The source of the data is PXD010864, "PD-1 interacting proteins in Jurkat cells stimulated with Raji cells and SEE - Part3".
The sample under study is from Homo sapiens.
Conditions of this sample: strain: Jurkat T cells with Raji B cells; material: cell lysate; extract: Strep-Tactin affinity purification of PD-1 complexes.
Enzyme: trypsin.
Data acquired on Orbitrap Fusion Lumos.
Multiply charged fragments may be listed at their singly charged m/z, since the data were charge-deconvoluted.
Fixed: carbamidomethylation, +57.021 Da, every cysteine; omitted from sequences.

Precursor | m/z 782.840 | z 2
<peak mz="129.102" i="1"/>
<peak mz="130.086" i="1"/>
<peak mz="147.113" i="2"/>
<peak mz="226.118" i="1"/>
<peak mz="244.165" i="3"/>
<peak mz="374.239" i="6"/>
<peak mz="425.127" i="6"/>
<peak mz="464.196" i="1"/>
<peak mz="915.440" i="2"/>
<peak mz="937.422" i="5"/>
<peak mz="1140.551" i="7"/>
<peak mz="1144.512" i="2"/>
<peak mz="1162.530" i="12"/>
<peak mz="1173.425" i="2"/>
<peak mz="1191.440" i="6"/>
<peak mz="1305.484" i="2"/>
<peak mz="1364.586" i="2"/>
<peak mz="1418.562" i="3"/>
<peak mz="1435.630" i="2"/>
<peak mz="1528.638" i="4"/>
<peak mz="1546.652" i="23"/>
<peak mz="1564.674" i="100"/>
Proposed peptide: EASDPQPEEADGGLK, carrying a sodium ion in place of a proton (+21.982 Da) at an undetermined site (90%)
Protein: F-actin-capping protein subunit alpha-1 (CAPZA1, P52907); Residues: 104-118; Protein's organism: Homo sapiens
Labelled peaks:
parent	1564.67
y11	1140.55
b11	1191.44
y4	374.24
b4	425.13
b14	1418.56
y1	147.11
y9	915.44
b13	1305.48
b11-18	1173.43
y13	1364.59
y14	1435.63
y1-18	129.10
y1-17	130.09